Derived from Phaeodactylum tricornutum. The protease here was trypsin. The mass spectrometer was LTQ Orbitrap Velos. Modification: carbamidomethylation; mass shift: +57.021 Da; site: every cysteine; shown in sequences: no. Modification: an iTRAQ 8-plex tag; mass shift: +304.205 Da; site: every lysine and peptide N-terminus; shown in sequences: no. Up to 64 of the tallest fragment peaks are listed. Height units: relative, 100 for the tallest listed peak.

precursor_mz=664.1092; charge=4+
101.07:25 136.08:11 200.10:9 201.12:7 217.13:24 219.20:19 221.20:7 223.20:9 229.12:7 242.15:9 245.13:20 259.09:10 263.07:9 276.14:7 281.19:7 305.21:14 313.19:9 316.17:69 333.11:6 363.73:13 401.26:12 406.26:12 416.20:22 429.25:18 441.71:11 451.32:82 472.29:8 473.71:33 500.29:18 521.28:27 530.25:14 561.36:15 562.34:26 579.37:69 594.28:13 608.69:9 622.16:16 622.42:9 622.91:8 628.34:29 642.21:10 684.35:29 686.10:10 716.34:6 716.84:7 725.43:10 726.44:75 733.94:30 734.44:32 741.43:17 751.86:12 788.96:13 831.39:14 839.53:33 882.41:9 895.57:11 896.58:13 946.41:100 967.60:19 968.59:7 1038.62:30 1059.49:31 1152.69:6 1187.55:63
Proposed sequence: TDYM(+15.99)DLQPFAIAQLFQK (very high)
Mods: oxidation on M4; Calculated monoisotopic mass: 2652.4083 Da; Bond coverage: 13 of 16; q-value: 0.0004
Ion assignments: 101.07 = Imm-Q | 136.08 = Imm-Y | 200.10 = internal AQ | 201.12 = internal DL-28 | 217.13 = internal PF-28 | 229.12 = internal DL | 242.15 = internal LQ | 245.13 = internal PF | 263.07 = internal M(+15.99)D | 313.19 = internal IAQ | 316.17 = internal PFA | 363.73 = y3^2 | 406.26 = b1 | 429.25 = internal PFAI | 451.32 = y1 | 500.29 = internal PFAIA | 521.28 = b2 | 561.36 = y2-18 | 562.34 = y2-17 | 579.37 = y2 | 628.34 = internal PFAIAQ | 684.35 = b3 | 725.43 = y10-17^2 | 726.44 = y3 | 733.94 = y10^2 | 734.44 = y10^2 13C | 831.39 = b4 | 839.53 = y4 | 882.41 = b5-64 | 946.41 = b5 | 967.60 = y5 | 1038.62 = y6 | 1059.49 = b6 | 1187.55 = b7